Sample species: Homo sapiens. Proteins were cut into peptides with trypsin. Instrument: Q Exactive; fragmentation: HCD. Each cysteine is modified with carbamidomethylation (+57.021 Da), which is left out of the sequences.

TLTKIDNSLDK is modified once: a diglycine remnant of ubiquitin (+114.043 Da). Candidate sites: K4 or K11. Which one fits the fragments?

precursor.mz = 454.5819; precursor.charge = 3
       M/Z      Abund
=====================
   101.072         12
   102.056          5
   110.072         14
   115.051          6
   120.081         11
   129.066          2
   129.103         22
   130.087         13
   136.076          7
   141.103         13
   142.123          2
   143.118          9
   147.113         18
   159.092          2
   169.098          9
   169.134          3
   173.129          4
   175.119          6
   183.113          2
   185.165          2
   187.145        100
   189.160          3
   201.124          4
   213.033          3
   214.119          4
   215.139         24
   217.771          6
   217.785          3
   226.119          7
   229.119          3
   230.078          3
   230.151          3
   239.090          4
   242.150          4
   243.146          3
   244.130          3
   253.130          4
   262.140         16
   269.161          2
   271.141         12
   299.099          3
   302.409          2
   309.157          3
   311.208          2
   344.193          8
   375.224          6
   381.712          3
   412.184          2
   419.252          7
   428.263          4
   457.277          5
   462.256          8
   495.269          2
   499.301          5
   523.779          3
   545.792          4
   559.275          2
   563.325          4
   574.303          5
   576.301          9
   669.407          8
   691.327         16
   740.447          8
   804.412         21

The modified residue is K4: TLTK(+114.04)IDNSLDK. A fit to y1 at 147.113, y2 at 262.140 and y7 at 804.412 is obtained with K4 and not with K11.

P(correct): 0.99
Interpreted peaks: [(187.145, "a2"), (215.139, "b2"), (129.103, "y1-H2O"), (804.412, "y7"), (147.113, "y1"), (262.140, "y2"), (691.327, "y6"), (130.087, "y1-NH3"), (576.301, "y5"), (344.193, "internal TK(+114.04)"), (462.256, "y4"), (375.224, "y3"), (574.303, "y9^2"), (457.277, "internal LTK(+114.04)"), (173.129, "internal SL-CO"), (201.124, "internal SL"), (523.779, "y8^2"), (229.119, "internal ID"), (230.078, "internal DN"), (244.130, "y2-H2O"), (559.275, "y5-NH3"), (183.113, "internal SL-H2O")]